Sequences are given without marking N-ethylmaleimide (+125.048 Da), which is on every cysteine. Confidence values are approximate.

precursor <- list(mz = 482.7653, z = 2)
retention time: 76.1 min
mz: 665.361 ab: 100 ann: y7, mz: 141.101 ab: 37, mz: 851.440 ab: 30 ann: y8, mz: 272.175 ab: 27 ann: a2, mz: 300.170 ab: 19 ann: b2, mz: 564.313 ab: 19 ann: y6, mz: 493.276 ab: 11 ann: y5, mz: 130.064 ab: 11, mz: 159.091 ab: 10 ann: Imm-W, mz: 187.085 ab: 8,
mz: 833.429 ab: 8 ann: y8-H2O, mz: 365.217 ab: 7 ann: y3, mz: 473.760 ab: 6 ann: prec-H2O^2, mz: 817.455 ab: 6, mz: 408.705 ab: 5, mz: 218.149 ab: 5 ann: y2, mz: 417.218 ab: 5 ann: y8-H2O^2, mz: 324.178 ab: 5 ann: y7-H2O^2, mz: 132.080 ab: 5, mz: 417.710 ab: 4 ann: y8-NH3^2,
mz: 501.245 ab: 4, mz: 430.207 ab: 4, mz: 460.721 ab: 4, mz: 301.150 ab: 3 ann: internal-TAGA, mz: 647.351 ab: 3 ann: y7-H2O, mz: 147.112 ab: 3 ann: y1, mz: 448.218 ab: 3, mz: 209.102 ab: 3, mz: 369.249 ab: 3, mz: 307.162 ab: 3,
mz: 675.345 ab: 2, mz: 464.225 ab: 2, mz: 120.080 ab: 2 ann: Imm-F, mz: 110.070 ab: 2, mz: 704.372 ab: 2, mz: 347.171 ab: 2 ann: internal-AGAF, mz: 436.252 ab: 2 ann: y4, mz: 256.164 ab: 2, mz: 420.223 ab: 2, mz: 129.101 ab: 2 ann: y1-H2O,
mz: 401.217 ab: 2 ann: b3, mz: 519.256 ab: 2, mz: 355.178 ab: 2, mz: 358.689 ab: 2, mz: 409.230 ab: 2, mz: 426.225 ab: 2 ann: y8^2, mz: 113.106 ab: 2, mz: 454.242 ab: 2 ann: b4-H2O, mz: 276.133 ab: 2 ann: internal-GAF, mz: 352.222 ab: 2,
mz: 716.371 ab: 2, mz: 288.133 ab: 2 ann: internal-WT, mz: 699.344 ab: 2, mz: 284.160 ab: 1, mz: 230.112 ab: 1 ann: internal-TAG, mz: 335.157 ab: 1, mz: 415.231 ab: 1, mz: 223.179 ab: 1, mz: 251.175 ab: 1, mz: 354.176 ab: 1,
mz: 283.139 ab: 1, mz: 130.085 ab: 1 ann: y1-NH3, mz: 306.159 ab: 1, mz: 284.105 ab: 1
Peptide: IWTAGAFAK
Conf.: very high, 99%
Other possibilities: none
Chemical formula: C47H69N11O11

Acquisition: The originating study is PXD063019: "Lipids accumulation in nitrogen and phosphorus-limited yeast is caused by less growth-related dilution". The study covers Yarrowia lipolytica and Rhodotorula toruloides. Experimental condition: strain: IFO0880; material: cells; method: label-free data-dependent acquisition, Orbitrap Fusion Lumos. Peptides were produced with trypsin as the protease. Fragmentation used: HCD.